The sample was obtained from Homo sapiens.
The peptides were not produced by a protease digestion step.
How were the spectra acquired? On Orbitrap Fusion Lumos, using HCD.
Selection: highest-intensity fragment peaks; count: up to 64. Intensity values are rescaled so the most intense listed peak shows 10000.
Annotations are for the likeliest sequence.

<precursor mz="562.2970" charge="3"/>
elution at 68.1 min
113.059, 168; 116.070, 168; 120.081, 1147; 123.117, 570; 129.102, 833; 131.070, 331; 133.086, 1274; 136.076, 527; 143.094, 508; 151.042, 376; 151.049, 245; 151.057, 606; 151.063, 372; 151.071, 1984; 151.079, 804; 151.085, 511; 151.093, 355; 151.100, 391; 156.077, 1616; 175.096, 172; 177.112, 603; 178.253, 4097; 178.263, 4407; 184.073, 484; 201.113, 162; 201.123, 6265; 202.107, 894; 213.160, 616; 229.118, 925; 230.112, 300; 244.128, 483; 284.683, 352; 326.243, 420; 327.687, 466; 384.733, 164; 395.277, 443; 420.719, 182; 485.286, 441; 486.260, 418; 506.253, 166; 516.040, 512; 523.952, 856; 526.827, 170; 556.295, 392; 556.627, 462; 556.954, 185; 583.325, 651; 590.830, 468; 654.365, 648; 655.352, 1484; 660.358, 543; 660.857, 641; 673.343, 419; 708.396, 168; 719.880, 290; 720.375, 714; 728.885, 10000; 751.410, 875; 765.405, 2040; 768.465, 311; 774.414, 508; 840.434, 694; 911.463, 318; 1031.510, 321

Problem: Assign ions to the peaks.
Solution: 120.08: imm F; 156.08: y1; 201.12: a2; 229.12: b2; 327.69: y6 2+; 420.72: y8 2+; 486.26: y13 3+; 523.95: y14 3+; 556.30: parent-H2O 3+; 556.63: parent-NH3 3+; 583.33: y5; 590.83: y11 2+; 654.37: y6; 655.35: y12 2+; 673.34: b12 2+; 719.88: y13-H2O 2+; 720.38: y13-NH3 2+; 728.89: y13 2+; 765.41: b14 2+; 774.41: b6; 840.43: y8; 911.46: y9; 1031.51: b9

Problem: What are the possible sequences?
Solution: DIFERIAGEASRLAH (confident)